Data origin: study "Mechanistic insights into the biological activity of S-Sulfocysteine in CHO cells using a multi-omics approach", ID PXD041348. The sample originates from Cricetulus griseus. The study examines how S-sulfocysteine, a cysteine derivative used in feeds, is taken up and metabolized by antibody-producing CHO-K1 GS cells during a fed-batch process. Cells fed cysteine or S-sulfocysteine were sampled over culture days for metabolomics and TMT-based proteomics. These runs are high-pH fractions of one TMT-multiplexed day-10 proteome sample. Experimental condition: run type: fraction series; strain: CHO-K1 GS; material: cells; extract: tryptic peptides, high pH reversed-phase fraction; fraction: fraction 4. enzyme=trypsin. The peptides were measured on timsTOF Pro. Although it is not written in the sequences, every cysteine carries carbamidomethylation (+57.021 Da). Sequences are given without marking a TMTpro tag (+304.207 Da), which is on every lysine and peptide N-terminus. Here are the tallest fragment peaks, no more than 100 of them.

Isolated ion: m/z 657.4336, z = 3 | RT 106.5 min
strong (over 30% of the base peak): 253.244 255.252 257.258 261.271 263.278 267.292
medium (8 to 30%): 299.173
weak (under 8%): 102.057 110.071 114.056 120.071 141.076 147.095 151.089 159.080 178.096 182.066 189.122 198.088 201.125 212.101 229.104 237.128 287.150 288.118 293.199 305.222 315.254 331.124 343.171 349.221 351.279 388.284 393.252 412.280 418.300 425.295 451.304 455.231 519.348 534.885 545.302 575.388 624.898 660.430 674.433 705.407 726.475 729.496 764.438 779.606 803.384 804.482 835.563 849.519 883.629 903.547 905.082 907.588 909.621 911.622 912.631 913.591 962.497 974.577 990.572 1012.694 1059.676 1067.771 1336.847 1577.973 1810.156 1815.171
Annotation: 418.300 (b1), 519.348 (b2), 575.388 (y5-NH3++), 705.407 (b4), 726.475 (y8++), 804.482 (b5), 883.629 (y2), 903.547 (b6), 974.577 (b7)
Peptide call: LTGEVVALKK
Estimated probability: 90%
Lower-ranked matches: none
Modified residues: only the fixed ones | Chemical formula: C72[13C]21H163N15[15N]6O23 | Theoretical neutral mass: 1969.2757 Da | Explained intensity: 3% | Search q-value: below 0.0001 | Neutral mass: 1969.279 Da